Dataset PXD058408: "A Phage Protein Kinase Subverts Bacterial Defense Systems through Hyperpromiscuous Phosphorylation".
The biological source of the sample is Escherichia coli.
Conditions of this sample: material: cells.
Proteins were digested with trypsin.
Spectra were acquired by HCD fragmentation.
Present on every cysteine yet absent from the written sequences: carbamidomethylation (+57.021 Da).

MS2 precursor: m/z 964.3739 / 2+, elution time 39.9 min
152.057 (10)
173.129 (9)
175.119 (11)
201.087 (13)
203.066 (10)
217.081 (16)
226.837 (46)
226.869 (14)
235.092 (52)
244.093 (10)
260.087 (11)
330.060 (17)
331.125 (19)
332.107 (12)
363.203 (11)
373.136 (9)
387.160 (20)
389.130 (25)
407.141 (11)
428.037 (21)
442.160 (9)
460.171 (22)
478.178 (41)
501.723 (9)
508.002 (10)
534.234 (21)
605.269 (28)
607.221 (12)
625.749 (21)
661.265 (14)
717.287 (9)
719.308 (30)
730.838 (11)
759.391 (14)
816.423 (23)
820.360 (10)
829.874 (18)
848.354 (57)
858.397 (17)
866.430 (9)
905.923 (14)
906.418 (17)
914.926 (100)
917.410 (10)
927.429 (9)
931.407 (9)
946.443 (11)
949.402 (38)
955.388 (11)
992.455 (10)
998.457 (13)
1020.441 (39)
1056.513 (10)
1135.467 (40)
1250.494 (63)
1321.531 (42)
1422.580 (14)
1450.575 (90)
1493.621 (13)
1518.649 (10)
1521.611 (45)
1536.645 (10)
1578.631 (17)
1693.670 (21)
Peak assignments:
AE internal 201.087
DS internal 203.066
y2-H2O 217.081
y2 235.092
NE internal 244.093
GDS internal 260.087
AGDS internal 331.125
y3-H2O 332.107
ADDA internal 373.136
b3 387.160
y4-H2O 389.130
y4 407.141
y5-H2O 460.171
y5 478.178
b9-H2O^2 501.723
b4 534.234
b5 605.269
y6 607.221
b11^2 625.749
b12^2 661.265
b6 719.308
a7 820.360
b7 848.354
b8 949.402
b9 1020.441
b10 1135.467
b11 1250.494
b12 1321.531
a13 1422.580
b13 1450.575
a14 1493.621
b14 1521.611
b15 1578.631
b16 1693.670
Sequences that fit: {"RDDFANETADDAEAGDSE": "99%"}
Mods: none
Formula: C75H110N22O38
Intensity explained: 64%
Bonds covered: 14 of 17
Protein's organism: Escherichia coli
Observed mass: 1926.733 Da
Cleavage: one end was not made by the enzyme
Order taken from the database: R1-D3, S17-E18